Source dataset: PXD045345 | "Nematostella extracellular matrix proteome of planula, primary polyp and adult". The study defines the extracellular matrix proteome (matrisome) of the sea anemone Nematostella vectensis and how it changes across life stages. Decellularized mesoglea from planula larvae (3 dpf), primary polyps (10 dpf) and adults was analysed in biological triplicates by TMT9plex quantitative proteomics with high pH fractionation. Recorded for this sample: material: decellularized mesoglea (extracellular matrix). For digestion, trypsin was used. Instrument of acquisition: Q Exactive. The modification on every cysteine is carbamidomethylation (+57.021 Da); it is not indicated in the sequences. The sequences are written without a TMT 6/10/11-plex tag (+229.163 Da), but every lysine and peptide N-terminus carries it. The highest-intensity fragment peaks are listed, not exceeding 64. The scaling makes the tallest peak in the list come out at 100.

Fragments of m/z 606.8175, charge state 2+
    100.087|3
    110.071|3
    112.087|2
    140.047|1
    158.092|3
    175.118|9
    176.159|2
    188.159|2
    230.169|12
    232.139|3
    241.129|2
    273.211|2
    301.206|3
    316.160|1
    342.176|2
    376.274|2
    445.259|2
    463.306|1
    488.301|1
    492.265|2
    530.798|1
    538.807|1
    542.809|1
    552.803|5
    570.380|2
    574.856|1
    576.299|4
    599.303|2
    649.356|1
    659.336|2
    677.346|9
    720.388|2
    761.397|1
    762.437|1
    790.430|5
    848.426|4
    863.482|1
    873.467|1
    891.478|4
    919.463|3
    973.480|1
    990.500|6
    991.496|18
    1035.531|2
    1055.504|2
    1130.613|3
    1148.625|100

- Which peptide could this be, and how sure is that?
  ASGMTLTM(ox)R
Estimated confidence: almost certain

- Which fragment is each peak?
  175.118,y1
301.206,b1
445.259,b3
576.299,b4
677.346,b5
790.430,b6
891.478,b7
158.092,y1-NH3
761.397,y7-CH4SO
848.426,y8-CH4SO
659.336,b5-H2O
873.467,b7-H2O
273.211,a1
649.356,a5
762.437,a6
863.482,a7
112.087,imm. R-NH3
230.169,cleaved tag

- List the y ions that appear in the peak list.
  y1.

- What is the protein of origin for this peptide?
  Tudor domain-containing protein (NEMVEDRAFT_v1g248415, A7T0X8), residues 24 to 32.

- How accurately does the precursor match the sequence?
  The theoretical value, m/z 606.8175, yields a relative error of -0.1 ppm.